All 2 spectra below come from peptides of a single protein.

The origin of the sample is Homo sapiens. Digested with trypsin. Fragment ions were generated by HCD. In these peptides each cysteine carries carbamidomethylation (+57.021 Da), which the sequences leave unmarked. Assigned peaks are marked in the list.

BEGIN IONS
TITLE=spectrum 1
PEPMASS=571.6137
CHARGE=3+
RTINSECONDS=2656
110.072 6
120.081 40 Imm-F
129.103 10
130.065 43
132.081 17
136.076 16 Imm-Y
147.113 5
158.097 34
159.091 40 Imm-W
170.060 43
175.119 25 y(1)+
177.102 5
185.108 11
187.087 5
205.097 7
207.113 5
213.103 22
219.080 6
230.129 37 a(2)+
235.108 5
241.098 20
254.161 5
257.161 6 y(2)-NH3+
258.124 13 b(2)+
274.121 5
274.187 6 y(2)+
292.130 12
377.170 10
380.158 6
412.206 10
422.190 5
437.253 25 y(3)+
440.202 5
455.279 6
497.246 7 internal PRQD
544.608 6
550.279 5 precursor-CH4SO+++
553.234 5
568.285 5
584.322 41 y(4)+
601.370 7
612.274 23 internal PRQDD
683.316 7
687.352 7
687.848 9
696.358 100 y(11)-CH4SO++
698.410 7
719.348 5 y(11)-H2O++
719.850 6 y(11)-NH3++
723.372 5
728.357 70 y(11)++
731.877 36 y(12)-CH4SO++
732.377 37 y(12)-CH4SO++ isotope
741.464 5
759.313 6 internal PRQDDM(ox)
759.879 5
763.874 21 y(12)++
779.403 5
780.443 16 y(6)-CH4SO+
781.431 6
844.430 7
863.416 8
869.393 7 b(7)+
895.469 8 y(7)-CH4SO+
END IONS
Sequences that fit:
1) WAPRQDDM(ox)LFYVR, probability 0.99

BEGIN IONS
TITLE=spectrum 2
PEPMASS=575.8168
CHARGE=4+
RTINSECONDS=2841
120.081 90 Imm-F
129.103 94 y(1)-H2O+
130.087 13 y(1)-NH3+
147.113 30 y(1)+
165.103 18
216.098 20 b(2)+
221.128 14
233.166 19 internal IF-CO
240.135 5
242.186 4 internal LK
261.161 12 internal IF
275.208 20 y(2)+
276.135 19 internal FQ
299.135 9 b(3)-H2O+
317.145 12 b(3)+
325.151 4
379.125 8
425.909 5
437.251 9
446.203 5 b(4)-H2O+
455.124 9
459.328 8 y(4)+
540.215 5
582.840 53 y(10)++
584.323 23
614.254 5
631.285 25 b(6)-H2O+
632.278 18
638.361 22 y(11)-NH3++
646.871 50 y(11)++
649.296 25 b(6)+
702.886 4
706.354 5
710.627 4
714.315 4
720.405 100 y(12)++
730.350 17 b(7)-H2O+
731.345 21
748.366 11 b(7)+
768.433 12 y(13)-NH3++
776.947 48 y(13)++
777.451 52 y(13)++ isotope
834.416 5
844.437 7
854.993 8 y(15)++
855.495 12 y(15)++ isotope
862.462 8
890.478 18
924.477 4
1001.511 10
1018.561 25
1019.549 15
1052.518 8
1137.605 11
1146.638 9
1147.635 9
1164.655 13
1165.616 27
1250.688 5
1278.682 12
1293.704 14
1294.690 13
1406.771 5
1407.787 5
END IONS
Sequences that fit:
1) TNTFQGVIFQGSIRYEALKK, probability 0.99

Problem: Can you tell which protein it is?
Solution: Uncharacterized protein KIAA0930 (KIAA0930, Q6ICG6).

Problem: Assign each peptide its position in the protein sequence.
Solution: WAPRQDDMLFYVR (44-56), TNTFQGVIFQGSIRYEALKK (195-214).

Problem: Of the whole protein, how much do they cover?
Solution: covered=33; length=404 residues; coverage=8%